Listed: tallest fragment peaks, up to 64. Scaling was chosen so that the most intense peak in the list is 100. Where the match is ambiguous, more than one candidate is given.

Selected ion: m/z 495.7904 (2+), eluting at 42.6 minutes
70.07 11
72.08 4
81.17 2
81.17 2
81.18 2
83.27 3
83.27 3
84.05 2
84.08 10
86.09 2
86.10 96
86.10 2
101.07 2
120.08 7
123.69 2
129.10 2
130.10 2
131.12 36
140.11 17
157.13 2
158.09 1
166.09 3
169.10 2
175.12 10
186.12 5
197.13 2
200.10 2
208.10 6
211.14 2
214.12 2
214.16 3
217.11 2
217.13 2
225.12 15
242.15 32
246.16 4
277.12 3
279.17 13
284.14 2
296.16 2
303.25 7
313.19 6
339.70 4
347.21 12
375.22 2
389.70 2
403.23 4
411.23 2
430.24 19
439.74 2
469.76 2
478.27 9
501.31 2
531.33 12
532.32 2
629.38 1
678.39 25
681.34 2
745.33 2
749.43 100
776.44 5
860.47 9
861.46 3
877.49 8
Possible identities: {"LQAFK[Propionyl]TAR": "good, 90%"}
PTMs: propionylation on K5
Monoisotopic mass: 989.5658 Da
Share of listed intensity explained: 67%
Bond coverage: 7 of 7
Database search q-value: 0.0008
Protein's organism: Homo sapiens
Observed mass: 989.566 Da
Peak labels:
84.05,Imm-Q-NH3
86.10,Imm-L/I
101.07,Imm-Q
120.08,Imm-F
158.09,y1-NH3
175.12,y1
200.10,internal QA
214.16,a2
225.12,b2-NH3
242.15,b2
246.16,y2
296.16,b3-NH3
313.19,b3
339.70,y5^2
347.21,y3
375.22,y6^2
403.23,internal AFK[Propionyl]
430.24,y7-H2O^2
531.33,y4
678.39,y5
749.43,y6
860.47,y7-NH3
877.49,y7

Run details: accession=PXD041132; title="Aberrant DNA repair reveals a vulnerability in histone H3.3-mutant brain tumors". Biological source: Homo sapiens. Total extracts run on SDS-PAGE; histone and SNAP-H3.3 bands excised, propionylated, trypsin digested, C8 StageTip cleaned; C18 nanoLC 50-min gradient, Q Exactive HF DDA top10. Conditions of this sample: strain: U2OS; material: cells (histone gel bands from total extract). Digested with trypsin. Peptides were fragmented with HCD and the spectra were recorded on Q Exactive HF.